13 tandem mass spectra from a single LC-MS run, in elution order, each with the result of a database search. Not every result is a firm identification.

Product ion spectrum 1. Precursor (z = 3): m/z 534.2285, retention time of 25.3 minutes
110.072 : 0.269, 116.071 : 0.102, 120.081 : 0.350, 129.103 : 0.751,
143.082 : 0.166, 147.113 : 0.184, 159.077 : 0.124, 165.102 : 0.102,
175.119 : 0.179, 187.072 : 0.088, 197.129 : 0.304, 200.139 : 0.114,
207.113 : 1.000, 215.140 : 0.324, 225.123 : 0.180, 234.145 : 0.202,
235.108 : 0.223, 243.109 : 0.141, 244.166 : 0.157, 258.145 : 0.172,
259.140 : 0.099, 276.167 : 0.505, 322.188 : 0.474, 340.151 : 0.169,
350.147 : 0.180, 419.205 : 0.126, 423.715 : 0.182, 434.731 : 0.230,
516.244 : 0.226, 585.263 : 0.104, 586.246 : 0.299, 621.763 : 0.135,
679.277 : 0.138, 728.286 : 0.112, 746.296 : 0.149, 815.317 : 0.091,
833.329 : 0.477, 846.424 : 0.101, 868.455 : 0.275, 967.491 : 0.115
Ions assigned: 147.113 -> y1+ +K, 585.263 -> y5+, 586.246 -> y11++, 621.763 -> y12++ +A, 679.277 -> y13++ +D, 129.103 -> y1-H2O+, 258.145 -> y2-H2O+, 350.147 -> y6-NH3++, 225.123 -> b2-H2O+, 340.151 -> b3-H2O+, 215.140 -> a2+, 110.072 -> imm(H)
Matches:
* ELDAGSSSHMHGDEK selected as M+1 | highly likely, 90%
Matched intensity: 31%

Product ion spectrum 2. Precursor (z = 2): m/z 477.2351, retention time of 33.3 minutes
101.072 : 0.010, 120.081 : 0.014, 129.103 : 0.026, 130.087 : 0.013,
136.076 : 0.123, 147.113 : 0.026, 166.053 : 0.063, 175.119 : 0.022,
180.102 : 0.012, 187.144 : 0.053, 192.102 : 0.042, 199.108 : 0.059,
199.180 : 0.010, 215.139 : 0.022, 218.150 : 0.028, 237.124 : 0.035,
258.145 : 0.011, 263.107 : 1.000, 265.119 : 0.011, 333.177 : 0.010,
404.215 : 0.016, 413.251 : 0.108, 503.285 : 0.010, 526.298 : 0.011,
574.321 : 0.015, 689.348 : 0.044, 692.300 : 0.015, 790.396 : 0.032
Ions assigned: 147.113 -> y1+ +K, 218.150 -> y2+ +A, 333.177 -> y3+ +D, 404.215 -> y4+ +A, 503.285 -> y5+ +V, 574.321 -> y6+ +A, 689.348 -> y7+ +D, 790.396 -> y8+ +T, 265.119 -> b2+ +YT, 129.103 -> y1-H2O+, 130.087 -> y1-NH3+, 237.124 -> a2+, 136.076 -> imm(Y)
Matches:
* YTDAVADAK | highly likely, 90%
Matched intensity: 21%

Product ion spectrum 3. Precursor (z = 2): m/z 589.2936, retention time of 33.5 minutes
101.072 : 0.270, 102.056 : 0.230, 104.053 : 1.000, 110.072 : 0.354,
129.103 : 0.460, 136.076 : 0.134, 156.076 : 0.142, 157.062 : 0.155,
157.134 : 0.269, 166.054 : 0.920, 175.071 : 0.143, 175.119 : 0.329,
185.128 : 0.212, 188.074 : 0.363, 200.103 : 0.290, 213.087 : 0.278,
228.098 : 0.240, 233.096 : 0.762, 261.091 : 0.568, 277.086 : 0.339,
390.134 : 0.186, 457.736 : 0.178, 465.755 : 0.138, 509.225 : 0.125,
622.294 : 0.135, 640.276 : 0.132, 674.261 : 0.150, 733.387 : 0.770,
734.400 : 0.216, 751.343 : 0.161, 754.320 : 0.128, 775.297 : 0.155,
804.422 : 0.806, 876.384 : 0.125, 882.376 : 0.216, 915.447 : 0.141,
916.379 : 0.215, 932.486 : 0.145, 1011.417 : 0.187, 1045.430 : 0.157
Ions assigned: 175.119 -> y1+ +R, 733.387 -> y7+, 804.422 -> y8+ +A, 932.486 -> y9+ +Q, 175.071 -> b2+ +SS, 915.447 -> y9-NH3+, 457.736 -> y9-H2O++, 157.062 -> b2-H2O+, 228.098 -> b3-H2O+, 101.072 -> imm(Q), 102.056 -> imm(E)
Matches:
* SSAQAGSAETLR | highly likely, 90%
Matched intensity: 29%

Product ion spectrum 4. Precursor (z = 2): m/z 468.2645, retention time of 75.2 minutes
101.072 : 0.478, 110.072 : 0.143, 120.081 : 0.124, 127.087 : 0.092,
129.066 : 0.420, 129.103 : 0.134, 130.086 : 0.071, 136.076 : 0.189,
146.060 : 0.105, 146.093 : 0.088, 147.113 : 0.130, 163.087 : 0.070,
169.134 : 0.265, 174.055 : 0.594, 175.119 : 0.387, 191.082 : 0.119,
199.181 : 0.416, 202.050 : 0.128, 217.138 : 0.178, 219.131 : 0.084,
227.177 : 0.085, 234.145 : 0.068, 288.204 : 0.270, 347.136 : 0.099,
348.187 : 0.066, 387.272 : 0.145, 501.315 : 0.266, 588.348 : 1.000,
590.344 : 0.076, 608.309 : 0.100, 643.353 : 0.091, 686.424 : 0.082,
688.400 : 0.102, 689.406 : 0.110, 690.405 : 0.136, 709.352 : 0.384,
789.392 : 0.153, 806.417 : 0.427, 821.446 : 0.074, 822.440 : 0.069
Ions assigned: 147.113 -> y1+ +K, 608.309 -> y5+, 709.352 -> y6+ +T, 822.440 -> y7+ +I, 227.177 -> b2+ +LI, 129.103 -> y1-H2O+, 130.086 -> y1-NH3+, 199.181 -> a2+, 101.072 -> imm(Q), 120.081 -> imm(F)
Matches:
* LITFEQGK | more likely than not, 80%

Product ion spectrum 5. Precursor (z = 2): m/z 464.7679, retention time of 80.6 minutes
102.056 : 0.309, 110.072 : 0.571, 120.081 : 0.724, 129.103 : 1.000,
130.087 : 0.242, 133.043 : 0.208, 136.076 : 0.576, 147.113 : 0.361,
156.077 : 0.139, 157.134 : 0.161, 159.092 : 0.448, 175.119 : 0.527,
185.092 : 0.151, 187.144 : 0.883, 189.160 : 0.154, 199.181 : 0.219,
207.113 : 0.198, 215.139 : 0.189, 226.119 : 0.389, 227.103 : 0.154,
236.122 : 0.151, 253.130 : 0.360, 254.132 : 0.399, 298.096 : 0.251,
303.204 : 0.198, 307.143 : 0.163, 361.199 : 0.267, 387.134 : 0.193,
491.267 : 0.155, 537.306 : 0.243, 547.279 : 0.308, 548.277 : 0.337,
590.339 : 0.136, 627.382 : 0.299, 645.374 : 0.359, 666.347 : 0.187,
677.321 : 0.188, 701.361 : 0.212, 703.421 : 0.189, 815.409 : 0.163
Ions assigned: 147.113 -> y1+ +K, 307.143 -> y2+ +C[Carbamidomethyl], 491.267 -> y4+ +AL, 590.339 -> y5+ +V, 703.421 -> y6+ +L, 226.119 -> b2+ +PQ, 129.103 -> y1-H2O+, 130.087 -> y1-NH3+, 133.043 -> imm(C(cam))
Matches:
* PQLVALC[Carbamidomethyl]K | highly likely, 85%
Matched intensity: 23%

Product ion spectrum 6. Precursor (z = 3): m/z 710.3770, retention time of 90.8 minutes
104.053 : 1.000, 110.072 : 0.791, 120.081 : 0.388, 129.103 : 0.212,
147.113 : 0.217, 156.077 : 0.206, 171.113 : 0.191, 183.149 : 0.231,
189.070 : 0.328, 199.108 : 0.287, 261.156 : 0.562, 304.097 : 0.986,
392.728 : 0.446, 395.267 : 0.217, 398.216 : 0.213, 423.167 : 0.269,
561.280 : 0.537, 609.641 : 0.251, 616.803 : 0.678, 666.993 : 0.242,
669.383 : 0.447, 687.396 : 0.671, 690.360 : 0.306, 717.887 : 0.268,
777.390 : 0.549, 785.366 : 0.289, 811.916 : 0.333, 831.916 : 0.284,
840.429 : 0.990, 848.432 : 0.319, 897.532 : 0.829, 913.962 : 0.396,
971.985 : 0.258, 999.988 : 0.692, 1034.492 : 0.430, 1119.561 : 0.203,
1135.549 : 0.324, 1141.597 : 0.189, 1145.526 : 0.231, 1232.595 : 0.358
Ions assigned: 147.113 -> y1+ +K, 690.360 -> y6+, 777.390 -> y7+ +S, 848.432 -> y8+ +A, 1034.492 -> y10+ +GE, 1135.549 -> y11+ +T, 1232.595 -> y12+ +P, 616.803 -> y12++, 687.396 -> b6+, 392.728 -> b7++ +P, 897.532 -> b8+ +I, 129.103 -> y1-H2O+, 669.383 -> b6-H2O+, 110.072 -> imm(H)
Matches:
* VLHHTVPIPTGEASGINC[Carbamidomethyl]VK | highly likely, 90%
Matched intensity: 40%

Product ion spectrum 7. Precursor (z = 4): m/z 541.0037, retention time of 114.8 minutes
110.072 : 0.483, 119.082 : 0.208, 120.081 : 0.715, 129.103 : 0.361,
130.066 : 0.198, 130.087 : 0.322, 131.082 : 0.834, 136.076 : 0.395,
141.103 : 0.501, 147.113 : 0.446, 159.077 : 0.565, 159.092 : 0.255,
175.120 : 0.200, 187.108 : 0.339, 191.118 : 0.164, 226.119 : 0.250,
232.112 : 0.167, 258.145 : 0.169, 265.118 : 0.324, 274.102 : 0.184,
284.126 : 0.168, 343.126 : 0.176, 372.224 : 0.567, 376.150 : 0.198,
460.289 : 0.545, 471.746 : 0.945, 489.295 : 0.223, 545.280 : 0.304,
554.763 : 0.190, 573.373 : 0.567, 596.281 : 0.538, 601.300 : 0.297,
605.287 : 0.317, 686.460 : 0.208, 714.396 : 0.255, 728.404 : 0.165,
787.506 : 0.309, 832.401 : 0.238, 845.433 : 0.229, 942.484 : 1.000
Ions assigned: 147.113 -> y1+ +K, 159.077 -> b1+ +[Carbamidomethyl]-T, 129.103 -> y1-H2O+, 130.087 -> y1-NH3+, 942.484 -> y8-NH3+, 471.746 -> y8-NH3++, 131.082 -> a1+, 110.072 -> imm(H), 120.081 -> imm(F), 159.092 -> imm(W)
Matches:
* [Carbamidomethyl]-TC[Carbamidomethyl]VHTFFDHQDQVWGVK | less likely, 20%
* TC[Carbamidomethyl]VHTFFDH[Carbamidomethyl]QDQVWGVK | less likely, 10%
* SAVSLDQFVSSC[Carbamidomethyl]GNKM[Oxidation]SEAK | less likely, 10%

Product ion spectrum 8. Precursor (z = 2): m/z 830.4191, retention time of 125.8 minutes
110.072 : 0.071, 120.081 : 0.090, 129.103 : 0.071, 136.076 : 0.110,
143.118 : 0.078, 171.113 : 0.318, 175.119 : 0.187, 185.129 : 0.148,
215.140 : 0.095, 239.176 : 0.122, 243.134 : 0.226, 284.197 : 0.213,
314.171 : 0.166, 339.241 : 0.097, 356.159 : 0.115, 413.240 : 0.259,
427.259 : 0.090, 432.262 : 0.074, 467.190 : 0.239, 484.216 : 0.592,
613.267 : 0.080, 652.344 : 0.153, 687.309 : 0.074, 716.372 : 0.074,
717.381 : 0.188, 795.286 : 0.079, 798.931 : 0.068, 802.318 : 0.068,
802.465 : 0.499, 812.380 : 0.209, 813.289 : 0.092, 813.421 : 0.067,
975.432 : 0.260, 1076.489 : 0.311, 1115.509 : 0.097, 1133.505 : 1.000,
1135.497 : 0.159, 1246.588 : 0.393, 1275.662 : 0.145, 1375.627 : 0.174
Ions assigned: 175.119 -> y1+ +R, 432.262 -> y4+ +SAV, 652.344 -> y6+ +GY, 812.380 -> y7+ +C[Carbamidomethyl], 975.432 -> y8+ +Y, 1076.489 -> y9+ +T, 1133.505 -> y10+ +G, 1246.588 -> y11+ +L, 1375.627 -> y12+ +E, 171.113 -> b2+ +VA, 284.197 -> b3+ +L, 413.240 -> b4+ +E, 1115.509 -> y10-H2O+, 143.118 -> a2+, 185.129 -> internal AL, 215.140 -> internal LE-CO, 243.134 -> internal LE, 314.171 -> internal ALE, 427.259 -> internal ALEL, 136.076 -> imm(Y)
Matches:
* VALELGTYC[Carbamidomethyl]GYSAVR selected as M+1 | almost certain, 99%
Matched intensity: 60%

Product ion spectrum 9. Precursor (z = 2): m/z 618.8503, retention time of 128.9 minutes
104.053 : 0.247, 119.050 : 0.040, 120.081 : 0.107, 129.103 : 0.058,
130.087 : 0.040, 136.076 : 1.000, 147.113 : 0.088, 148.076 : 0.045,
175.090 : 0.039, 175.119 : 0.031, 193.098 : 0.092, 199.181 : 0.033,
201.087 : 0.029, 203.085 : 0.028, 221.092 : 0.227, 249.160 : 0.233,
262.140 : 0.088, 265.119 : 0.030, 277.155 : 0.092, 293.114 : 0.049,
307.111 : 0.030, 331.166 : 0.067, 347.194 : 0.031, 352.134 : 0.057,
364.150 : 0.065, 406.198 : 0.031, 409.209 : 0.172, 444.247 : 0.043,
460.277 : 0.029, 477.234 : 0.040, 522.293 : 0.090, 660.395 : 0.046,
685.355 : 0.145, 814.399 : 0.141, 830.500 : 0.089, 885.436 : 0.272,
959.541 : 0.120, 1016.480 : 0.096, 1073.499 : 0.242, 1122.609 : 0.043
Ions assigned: 147.113 -> y1+ +K, 347.194 -> y3+ +EA, 460.277 -> y4+ +I, 660.395 -> y6+ +SL, 830.500 -> y8+ +GL, 959.541 -> y9+ +E, 1122.609 -> y10+ +Y, 277.155 -> b2+ +IY, 406.198 -> b3+ +E, 129.103 -> y1-H2O+, 130.087 -> y1-NH3+, 249.160 -> a2+, 201.087 -> internal EA, 265.119 -> internal YE-CO, 293.114 -> internal YE, 136.076 -> imm(Y)
Matches:
* IYEGLSLIEAK selected as M+1 | almost certain, 99%
Matched intensity: 45%

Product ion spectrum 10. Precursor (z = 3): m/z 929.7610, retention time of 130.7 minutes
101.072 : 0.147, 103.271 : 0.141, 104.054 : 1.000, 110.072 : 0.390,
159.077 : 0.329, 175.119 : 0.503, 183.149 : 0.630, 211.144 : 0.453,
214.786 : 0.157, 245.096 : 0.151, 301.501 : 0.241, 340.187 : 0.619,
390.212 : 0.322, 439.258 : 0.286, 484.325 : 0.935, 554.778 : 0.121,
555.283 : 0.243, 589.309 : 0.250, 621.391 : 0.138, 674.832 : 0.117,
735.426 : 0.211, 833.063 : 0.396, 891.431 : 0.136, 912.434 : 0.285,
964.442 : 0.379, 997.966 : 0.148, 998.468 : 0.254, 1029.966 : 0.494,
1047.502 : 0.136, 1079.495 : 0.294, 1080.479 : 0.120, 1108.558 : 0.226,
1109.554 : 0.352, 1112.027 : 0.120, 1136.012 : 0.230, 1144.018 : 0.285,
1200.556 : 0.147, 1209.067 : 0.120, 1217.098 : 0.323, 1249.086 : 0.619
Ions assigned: 175.119 -> y1+ +R, 484.325 -> y4+ +PVI, 735.426 -> y6+ +NH, 1109.554 -> y9+ +NME, 555.283 -> y9++, 964.442 -> y16++, 1029.966 -> y17++ +M, 1079.495 -> y18++ +V, 1144.018 -> y19++ +E, 1200.556 -> y20++ +I, 1249.086 -> y21++ +P, 833.063 -> y21+++, 159.077 -> b2+ +SA, 674.832 -> y11-NH3++, 997.966 -> y17-CH4SO++, 1047.502 -> y18-CH4SO++, 183.149 -> internal PI-CO, 211.144 -> internal PI, 340.187 -> internal PIE, 439.258 -> internal PIEV, 101.072 -> imm(Q), 104.054 -> imm(M), 110.072 -> imm(H), 998.468 -> y17-CH4SO++ isotope
Matches:
* SAMPIEVMM[Oxidation]NETAQQNMENHPVIR selected as M+1 | highly likely, 90%
Matched intensity: 75%

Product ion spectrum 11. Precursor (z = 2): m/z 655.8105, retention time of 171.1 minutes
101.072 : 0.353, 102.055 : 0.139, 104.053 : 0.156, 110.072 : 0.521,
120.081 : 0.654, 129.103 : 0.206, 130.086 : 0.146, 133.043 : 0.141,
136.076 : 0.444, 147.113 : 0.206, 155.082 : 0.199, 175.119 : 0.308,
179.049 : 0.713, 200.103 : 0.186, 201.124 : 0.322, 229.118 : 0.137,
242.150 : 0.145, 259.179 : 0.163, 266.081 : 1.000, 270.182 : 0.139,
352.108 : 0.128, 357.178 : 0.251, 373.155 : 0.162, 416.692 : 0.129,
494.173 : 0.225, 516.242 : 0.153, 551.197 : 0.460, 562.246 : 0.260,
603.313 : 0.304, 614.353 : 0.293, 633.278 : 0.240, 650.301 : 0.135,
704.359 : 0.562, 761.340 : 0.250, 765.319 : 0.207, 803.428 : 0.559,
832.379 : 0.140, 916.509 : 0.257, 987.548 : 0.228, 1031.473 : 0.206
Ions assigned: 179.049 -> y1+ +C[Carbamidomethyl], 266.081 -> y2+ +S, 494.173 -> y4+ +PM, 551.197 -> y5+ +G, 270.182 -> b3+ +VGL, 129.103 -> a2+, 373.155 -> internal GPMS, 102.055 -> imm(E), 104.053 -> imm(M), 120.081 -> imm(F), 133.043 -> imm(C(cam))
Matches:
* VGLFTEIGPMSC[Carbamidomethyl] | highly likely, 85%
Matched intensity: 35%

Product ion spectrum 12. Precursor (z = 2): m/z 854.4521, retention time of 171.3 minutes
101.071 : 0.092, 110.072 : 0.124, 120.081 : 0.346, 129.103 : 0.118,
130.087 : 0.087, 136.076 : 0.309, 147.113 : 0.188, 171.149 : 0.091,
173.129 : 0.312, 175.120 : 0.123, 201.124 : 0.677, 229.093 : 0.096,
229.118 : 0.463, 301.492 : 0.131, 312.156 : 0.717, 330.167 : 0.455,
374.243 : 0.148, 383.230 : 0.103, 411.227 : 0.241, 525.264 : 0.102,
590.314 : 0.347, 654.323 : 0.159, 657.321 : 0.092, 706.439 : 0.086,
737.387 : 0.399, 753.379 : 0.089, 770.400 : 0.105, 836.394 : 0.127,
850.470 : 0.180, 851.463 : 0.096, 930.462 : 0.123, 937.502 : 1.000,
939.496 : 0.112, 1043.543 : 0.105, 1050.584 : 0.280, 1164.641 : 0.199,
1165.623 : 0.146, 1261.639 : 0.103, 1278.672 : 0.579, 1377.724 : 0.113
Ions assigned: 147.113 -> y1+ +K, 374.243 -> y3+ +NL, 590.314 -> y5+ +SE, 737.387 -> y6+ +F, 850.470 -> y7+ +L, 937.502 -> y8+ +S, 1050.584 -> y9+ +I, 1164.641 -> y10+ +N, 1278.672 -> y11+ +N, 1377.724 -> y12+ +V, 229.118 -> b2+ +DL, 330.167 -> b3+ +T, 657.321 -> b6+ +VNN, 770.400 -> b7+ +I, 129.103 -> y1-H2O+, 130.087 -> y1-NH3+, 1261.639 -> y11-NH3+, 312.156 -> b3-H2O+, 411.227 -> b4-H2O+, 525.264 -> b5-H2O+, 753.379 -> b7-NH3+, 201.124 -> a2+, 229.093 -> internal NN, 120.081 -> imm(F)
Matches:
* DLTVNNISLFSENLK selected as M+1 | almost certain, 99%
Matched intensity: 76%

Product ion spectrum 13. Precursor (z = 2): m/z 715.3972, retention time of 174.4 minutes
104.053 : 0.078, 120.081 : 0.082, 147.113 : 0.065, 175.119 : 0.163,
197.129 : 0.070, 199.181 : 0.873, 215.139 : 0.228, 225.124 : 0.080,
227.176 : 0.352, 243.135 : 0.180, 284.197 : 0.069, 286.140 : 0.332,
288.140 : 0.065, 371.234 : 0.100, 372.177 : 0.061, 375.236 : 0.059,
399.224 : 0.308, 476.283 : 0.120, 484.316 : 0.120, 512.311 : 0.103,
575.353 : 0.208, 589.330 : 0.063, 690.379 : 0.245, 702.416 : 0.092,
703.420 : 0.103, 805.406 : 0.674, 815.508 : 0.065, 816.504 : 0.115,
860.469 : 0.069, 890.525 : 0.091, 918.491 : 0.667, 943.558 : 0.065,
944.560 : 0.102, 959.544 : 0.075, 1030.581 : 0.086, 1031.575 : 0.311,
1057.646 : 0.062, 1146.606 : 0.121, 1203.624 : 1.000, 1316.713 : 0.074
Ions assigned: 175.119 -> y1+ +R, 375.236 -> y3+ +SI, 476.283 -> y4+ +T, 575.353 -> y5+ +V, 690.379 -> y6+ +D, 805.406 -> y7+ +D, 918.491 -> y8+ +L, 1031.575 -> y9+ +L, 1146.606 -> y10+ +D, 1203.624 -> y11+ +G, 1316.713 -> y12+ +L, 227.176 -> b2+ +LL, 284.197 -> b3+ +G, 399.224 -> b4+ +D, 512.311 -> b5+ +L, 199.181 -> a2+, 484.316 -> a5+, 286.140 -> internal LGD
Matches:
* LLGDLLDDVTSIR | almost certain, 99%
Matched intensity: 74%

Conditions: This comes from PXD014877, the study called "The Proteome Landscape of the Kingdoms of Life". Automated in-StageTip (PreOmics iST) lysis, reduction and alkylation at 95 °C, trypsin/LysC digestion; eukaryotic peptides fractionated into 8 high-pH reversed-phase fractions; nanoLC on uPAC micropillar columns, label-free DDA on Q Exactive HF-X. Experimental condition: organism: Gallus gallus; fraction: high-pH fraction 7. The proteins were cleaved with trypsin. Fragmentation technique: HCD.